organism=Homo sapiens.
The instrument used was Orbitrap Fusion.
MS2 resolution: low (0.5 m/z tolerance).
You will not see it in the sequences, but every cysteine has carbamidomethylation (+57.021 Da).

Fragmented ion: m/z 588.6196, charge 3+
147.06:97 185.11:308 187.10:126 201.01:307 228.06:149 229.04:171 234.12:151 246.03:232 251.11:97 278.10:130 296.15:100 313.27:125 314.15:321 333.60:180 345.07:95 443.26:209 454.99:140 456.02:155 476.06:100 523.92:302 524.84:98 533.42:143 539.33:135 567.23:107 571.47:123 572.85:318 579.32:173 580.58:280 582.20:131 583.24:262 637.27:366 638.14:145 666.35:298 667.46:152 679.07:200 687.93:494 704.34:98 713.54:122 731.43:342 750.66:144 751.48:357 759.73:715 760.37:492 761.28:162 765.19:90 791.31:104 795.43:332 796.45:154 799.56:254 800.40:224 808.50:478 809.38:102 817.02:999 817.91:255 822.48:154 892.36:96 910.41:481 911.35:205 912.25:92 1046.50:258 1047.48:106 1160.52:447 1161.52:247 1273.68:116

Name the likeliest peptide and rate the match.
#1 MNGSTLNK(+8.01)DESK(+8.01)EER(+10.01)	very high

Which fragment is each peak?
185.11 [y1], 228.06 [b2-H2O], 229.04 [b2-NH3], 246.03 [b2], 296.15 [y2-H2O], 314.15 [y2], 443.26 [y3], 456.02 [y7++], 523.92 [y8++], 579.32 [y4], 637.27 [y10++], 666.35 [y5], 667.46 [y5 M+1], 687.93 [y11++], 731.43 [y12++], 759.73 [y13++], 795.43 [y6], 796.45 [y6 M+1], 817.02 [y14++], 892.36 [y7-H2O], 910.41 [y7], 911.35 [y7 M+1], 1046.50 [y8], 1047.48 [y8 M+1], 1160.52 [y9], 1161.52 [y9 M+1], 1273.68 [y10]

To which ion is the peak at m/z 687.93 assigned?
m/z 687.93 is labelled y11++, which refers to the last 11 residues (TLNKDESKEER), charge 2+.